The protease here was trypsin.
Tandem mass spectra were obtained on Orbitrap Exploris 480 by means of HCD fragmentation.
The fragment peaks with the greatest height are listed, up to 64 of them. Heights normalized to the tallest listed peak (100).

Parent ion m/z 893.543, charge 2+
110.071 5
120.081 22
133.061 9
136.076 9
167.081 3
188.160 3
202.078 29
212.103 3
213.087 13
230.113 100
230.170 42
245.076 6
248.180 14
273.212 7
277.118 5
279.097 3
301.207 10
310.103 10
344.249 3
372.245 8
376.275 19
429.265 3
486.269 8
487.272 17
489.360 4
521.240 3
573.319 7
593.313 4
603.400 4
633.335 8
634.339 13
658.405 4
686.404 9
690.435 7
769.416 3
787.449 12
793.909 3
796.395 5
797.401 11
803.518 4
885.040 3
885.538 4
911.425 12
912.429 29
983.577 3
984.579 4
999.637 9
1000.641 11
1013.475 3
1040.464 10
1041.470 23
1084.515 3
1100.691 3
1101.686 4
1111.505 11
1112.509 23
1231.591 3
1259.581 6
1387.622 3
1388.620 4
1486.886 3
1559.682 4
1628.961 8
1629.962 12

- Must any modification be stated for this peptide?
  Yes, this peptide carries a TMT 6/10/11-plex tag on the N-terminus and a TMT 6/10/11-plex tag on K14.

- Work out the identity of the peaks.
  376.275 y_1 +K[+229.1629]; 489.360 y_2 +I; 603.400 y_3 +N; 690.435 y_4 +S; 803.518 y_5 +L; 999.637 y_7 +PV; 1100.691 y_8 +T; 301.207 b_1 +[+229.1629]-A; 372.245 b_2 +A; 429.265 b_3 +G; 573.319 b_5 +SG; 686.404 b_6 +I; 787.449 b_7 +T; 983.577 b_9 +PV; 273.212 a_1; 344.249 a_2; 658.405 a_6; 885.040 p-NH3^2; 230.170 tag ion; 885.538 p-NH3^2 isotope; 984.579 b_9 isotope; 1000.641 y_7 isotope; 1101.686 y_8 isotope

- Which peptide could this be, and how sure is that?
  [+229.1629]-AAGSGITPVLSNIK[+229.1629]
Est. probability: 0.99

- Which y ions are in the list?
  y1, y2, y3, y4, y5, y7 and y8.

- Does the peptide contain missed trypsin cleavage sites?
  No.

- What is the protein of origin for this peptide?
  Phenylacetate-CoA oxygenase (EG352_17945, A0AAD0YXW2, Chryseobacterium indologenes), residues 121 to 134 (not unique: other genes encoding it, 1).

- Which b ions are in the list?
  b1, b2, b3, b5, b6, b7 and b9.